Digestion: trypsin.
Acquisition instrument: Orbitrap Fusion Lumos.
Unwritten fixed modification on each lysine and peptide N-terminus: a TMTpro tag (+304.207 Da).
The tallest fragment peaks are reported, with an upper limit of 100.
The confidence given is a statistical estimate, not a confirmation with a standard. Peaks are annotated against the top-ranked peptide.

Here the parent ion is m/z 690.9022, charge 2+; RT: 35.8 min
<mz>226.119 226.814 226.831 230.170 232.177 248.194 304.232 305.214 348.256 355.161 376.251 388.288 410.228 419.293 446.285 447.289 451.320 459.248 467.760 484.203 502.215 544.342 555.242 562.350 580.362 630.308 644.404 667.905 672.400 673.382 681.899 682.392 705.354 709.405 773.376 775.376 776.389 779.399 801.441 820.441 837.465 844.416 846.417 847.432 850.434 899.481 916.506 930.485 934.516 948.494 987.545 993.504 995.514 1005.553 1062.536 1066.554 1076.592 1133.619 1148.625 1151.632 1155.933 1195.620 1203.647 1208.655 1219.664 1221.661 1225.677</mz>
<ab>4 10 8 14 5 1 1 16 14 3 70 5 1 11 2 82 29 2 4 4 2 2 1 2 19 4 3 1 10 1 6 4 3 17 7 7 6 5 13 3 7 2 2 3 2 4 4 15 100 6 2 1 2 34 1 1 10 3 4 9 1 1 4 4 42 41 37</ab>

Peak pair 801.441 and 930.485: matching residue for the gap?
With a residue mass of 129.043, glutamate (E) matches the gap of 129.044.

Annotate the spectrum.
  451.320 y1
  580.362 y2
  709.405 y3
  837.465 y4
  934.516 y5
  467.760 y5(2+)
  1005.553 y6
  376.251 b1
  447.289 b2
  544.342 b3
  672.400 b4
  801.441 b5
  930.485 b6
  562.350 y2-H2O
  820.441 y4-NH3
  410.228 y4-H2O(2+)
  916.506 y5-H2O
  459.248 y5-NH3(2+)
  987.545 y6-H2O
  348.256 a1
  419.293 a2
  644.404 a4
  681.899 prec-H2O(2+)
  682.392 prec-NH3(2+)
  226.119 int. PQ
  355.161 int. PQE
  484.203 int. PQEE
  305.214 cleaved tag

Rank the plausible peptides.
AAPQEEK [0.99]

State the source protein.
Two-component response regulator (Bd0299, Q6MR02), residues 2 to 8.

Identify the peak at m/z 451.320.
The peak at m/z 451.320 comes from y1, that is, the last residue (K), charge 1+.

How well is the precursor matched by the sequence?
That is an error of -0.5 ppm, since the calculated m/z is 690.9026.